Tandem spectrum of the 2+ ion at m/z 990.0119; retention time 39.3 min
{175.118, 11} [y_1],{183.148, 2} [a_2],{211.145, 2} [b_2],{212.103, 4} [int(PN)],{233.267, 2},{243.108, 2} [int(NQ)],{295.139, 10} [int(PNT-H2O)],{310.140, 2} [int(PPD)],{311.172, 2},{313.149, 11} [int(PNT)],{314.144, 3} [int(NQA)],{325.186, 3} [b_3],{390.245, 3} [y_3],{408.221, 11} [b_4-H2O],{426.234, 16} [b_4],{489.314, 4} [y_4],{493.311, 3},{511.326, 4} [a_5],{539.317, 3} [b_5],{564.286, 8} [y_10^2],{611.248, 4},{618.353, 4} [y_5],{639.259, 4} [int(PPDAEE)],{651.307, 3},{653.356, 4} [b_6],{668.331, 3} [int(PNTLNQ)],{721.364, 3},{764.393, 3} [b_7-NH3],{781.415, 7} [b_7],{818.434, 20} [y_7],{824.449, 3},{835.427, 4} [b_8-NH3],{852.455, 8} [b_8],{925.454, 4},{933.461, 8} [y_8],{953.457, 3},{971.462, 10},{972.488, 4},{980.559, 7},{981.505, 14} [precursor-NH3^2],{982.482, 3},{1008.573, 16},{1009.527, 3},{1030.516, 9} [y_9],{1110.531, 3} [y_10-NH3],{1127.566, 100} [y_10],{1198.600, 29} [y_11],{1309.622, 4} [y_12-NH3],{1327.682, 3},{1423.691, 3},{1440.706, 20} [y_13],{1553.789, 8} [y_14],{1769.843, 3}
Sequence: LPNTLNQAPPDAEEVSKR (confident)
Modifications: none; Chemical formula: C84H139N25O30; Error: -1.4 ppm; Share of listed intensity explained: 82%; Bonds covered: 14 of 17; Protein match: Eukaryotic translation initiation factor 5A (PANT1444_LOCUS20093, A0A6T7TZ18); Location: 117-134; Taxon: Phaeocystis antarctica; Precursor neutral mass: 1978.009 Da; Residues whose order the peaks leave open: L1-P2, A12-E13, S16-K17

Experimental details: Biological source: Phaeocystis antarctica. Proteins were subjected to digestion with trypsin. Measured on Q Exactive.